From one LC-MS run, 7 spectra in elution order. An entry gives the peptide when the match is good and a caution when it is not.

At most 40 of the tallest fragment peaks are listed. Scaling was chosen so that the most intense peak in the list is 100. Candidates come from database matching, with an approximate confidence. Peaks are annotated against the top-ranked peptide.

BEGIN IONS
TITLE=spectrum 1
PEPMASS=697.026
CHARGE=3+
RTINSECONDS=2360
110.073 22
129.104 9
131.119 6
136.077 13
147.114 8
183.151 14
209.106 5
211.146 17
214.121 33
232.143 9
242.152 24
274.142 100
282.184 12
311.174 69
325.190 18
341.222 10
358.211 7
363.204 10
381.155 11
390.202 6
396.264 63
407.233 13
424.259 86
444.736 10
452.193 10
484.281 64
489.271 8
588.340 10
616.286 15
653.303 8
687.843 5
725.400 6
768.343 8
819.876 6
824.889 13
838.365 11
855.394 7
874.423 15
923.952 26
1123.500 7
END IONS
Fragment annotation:
* 232.143 = y2
* 242.152 = b2
* 341.222 = b3
* 768.343 = y14^2
* 824.889 = y15^2
* 874.423 = y16^2
* 923.952 = y17^2
Candidate: LQVVINTTQADDRAESDGR as its M+1 isotope (high)
PTMs: none | Bonds covered: 5 of 18

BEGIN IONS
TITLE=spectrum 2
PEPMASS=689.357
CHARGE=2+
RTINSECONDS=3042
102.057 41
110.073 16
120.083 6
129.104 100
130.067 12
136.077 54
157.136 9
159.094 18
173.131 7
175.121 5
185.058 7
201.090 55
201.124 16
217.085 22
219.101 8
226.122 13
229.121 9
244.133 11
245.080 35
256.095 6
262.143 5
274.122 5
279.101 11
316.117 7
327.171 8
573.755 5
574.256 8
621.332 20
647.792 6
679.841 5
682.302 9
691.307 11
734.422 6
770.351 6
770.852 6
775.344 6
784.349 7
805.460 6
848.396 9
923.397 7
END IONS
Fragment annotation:
* 129.104 = y1-H2O
* 136.077 = imm(Y)
* 201.124 = a2
* 229.121 = b2
* 244.133 = y2-H2O
* 262.143 = y2
* 621.332 = y5
* 734.422 = y6
* 805.460 = y7
Candidate: N(+0.98)LTDQALPYVDK (moderate)

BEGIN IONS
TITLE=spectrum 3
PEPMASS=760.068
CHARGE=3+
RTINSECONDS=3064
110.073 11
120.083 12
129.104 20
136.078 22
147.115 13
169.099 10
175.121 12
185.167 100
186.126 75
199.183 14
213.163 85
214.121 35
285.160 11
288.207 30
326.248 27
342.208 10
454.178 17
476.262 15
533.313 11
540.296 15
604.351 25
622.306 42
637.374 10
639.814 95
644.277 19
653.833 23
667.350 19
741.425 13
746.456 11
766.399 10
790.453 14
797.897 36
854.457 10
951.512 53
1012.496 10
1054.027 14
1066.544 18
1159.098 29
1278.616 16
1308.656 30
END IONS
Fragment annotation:
* 110.073 = imm(H)
* 175.121 = y1
* 185.167 = a2
* 213.163 = b2
* 285.160 = internal-NGL
* 288.207 = y2
* 326.248 = b3
* 342.208 = internal-ILD
* 476.262 = y8^2
* 540.296 = y4
* 644.277 = internal-PM(+15.99)NGLD
* 797.897 = y14^2
* 854.457 = y7
* 951.512 = y8
* 1066.544 = y9
* 1308.656 = b12-H2O
Candidate: LVILDEPM(+15.99)NGLDPQSVHDLR as its M+1 isotope (high)
PTMs: oxidation on M8 | Bonds covered: 9 of 19

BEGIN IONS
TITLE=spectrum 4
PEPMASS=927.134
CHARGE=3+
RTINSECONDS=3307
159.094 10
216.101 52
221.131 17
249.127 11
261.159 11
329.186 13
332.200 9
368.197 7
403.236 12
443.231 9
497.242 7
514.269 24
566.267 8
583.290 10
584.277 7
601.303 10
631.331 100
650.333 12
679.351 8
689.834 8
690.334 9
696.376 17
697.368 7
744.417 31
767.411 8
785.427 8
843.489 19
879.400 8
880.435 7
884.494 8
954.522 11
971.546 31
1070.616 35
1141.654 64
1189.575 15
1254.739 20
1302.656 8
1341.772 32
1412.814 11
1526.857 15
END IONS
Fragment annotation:
* 159.094 = imm(W)
* 221.131 = a2
* 249.127 = b2
* 566.267 = b5-H2O
* 584.277 = b5
* 650.333 = y6
* 679.351 = b6-H2O
* 689.834 = b11^2
* 690.334 = b11^2 M+1
* 697.368 = b6
* 879.400 = y8
* 1189.575 = y12
* 1302.656 = y13
Candidate: TFTYALDKDHWVIGGPVNN(+0.98)GGDVFR (moderate) or TFTYALDKDHWVIGGPVN(+0.98)NGGDVFR (very low)

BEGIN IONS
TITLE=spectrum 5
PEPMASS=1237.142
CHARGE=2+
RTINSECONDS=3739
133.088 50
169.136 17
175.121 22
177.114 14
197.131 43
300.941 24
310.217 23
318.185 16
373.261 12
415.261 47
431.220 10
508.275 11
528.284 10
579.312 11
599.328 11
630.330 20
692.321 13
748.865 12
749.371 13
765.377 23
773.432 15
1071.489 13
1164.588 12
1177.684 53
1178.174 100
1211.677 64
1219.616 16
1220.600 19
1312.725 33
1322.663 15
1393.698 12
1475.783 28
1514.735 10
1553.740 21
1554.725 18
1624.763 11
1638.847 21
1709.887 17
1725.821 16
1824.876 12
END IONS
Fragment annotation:
* 175.121 = y1
* 318.185 = b3
* 373.261 = y3
* 528.284 = b5-NH3
* 599.328 = b6-NH3
* 1211.677 = y10
* 1312.725 = y11
* 1475.783 = y12
* 1638.847 = y13
* 1709.887 = y14
Candidate: FGIINAM(+15.99)AYYTPEELQEIVVR as its M+1 isotope (moderate) or FGIIN(+0.98)AM(+15.99)AYYTPEELQEIVVR (very low)

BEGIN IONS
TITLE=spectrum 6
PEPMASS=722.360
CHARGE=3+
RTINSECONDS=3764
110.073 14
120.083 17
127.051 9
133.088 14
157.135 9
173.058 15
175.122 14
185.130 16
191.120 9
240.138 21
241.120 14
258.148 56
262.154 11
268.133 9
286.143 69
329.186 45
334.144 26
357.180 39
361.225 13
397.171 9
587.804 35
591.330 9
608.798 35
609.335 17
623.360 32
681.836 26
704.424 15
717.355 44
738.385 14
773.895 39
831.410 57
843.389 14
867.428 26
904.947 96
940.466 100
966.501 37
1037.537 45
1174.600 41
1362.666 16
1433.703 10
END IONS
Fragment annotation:
* 110.073 = imm(H)
* 120.083 = imm(F)
* 157.135 = internal-IA-CO
* 173.058 = b2
* 175.122 = y1
* 185.130 = internal-IA
* 258.148 = a3
* 262.154 = y2
* 268.133 = b3-H2O
* 286.143 = b3
* 329.186 = a4
* 334.144 = internal-AFD
* 357.180 = b4
* 361.225 = y3
* 397.171 = internal-AGMH
* 587.804 = y10^2
* 623.360 = y5
* 681.836 = y12^2
* 717.355 = y13^2
* 738.385 = y6
* 773.895 = y14^2
* 831.410 = y15^2
* 867.428 = y7
* 904.947 = y16^2
* 940.466 = y17^2
* 966.501 = y8
* 1037.537 = y9
* 1174.600 = y10
* 1362.666 = y12
* 1433.703 = y13
Candidate: N(+0.98)GIAFDIAGMHAVEDYVVSR (high)
PTMs: deamidation on N1 | Bonds covered: 16 of 19

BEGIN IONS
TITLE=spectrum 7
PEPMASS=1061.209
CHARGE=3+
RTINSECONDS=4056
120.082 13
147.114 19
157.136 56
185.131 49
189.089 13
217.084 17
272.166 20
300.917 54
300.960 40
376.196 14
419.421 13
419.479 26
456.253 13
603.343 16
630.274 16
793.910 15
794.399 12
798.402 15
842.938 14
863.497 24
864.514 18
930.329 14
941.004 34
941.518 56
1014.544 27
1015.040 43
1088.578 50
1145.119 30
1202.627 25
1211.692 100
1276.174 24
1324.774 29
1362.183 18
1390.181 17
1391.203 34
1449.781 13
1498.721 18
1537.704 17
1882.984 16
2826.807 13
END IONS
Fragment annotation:
* 120.082 = imm(F)
* 147.114 = y1
* 157.136 = a2
* 185.131 = b2
* 272.166 = b3
* 630.274 = b7
* 793.910 = y15^2
* 863.497 = y8
* 941.518 = y18^2
* 1015.040 = y19^2
* 1088.578 = y20^2
* 1145.119 = y21^2
* 1202.627 = y22^2
* 1276.174 = y23^2
* 1362.183 = y25^2
* 1498.721 = y28^2
Candidate: ALSEGGDFDIFFPVVHGN(+0.98)LGEDGTLQGLFK as its M+1 isotope (high)
PTMs: deamidation on N18 | Bonds covered: 12 of 29

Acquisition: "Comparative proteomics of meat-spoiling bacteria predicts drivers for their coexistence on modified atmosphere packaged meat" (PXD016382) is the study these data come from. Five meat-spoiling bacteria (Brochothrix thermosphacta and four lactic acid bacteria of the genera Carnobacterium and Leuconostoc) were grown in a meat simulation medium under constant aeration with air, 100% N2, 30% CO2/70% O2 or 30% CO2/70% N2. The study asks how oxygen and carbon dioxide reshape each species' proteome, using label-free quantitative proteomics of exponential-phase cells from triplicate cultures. Recorded for this sample: material: bacterial cells; medium: meat simulation medium; time: exponential growth phase. Proteins were proteolysed with trypsin. Spectra were acquired by HCD fragmentation; the instrument was Q Exactive HF-X.